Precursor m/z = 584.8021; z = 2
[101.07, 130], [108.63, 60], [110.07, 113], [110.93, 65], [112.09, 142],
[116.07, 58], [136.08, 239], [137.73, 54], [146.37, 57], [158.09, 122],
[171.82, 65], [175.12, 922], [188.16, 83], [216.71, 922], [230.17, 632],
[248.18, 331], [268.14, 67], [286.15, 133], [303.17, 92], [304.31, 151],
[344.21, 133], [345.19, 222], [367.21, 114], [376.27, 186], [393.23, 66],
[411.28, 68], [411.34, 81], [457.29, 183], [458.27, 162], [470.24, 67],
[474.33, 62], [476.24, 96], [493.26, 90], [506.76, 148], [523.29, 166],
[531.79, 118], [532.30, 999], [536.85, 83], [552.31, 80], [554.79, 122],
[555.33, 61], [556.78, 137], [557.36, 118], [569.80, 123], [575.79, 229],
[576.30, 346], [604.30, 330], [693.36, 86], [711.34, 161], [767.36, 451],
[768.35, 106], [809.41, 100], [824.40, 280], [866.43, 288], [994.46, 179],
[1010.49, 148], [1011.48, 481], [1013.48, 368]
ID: [+229.1629]-DMQYVQR [confident, 99%]
Modified residues: a TMT 6/10/11-plex tag on the N-terminus
Calculated monoisotopic mass: 1167.5909 Da
Error: -1.1 ppm
Bonds covered: 6 of 6
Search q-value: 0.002
Precursor neutral mass: 1167.590 Da
Order taken from the database: none
Ions assigned: 101.07: imm Q, 112.09: imm R-NH3, 136.08: imm Y, 158.09: y1-NH3, 175.12: y1, 230.17: whole tag, 286.15: y2-NH3, 303.17: y2, 345.19: b1, 476.24: b2, 575.79: precursor-H2O²⁺, 576.30: precursor-NH3²⁺, 604.30: b3, 693.36: y5, 767.36: b4, 824.40: y6, 866.43: b5

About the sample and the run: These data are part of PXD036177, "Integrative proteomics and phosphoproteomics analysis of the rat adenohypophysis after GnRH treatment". The sample under study is from Rattus norvegicus. Enzymatic digestion was performed using trypsin. Setup: Q Exactive HF, HCD.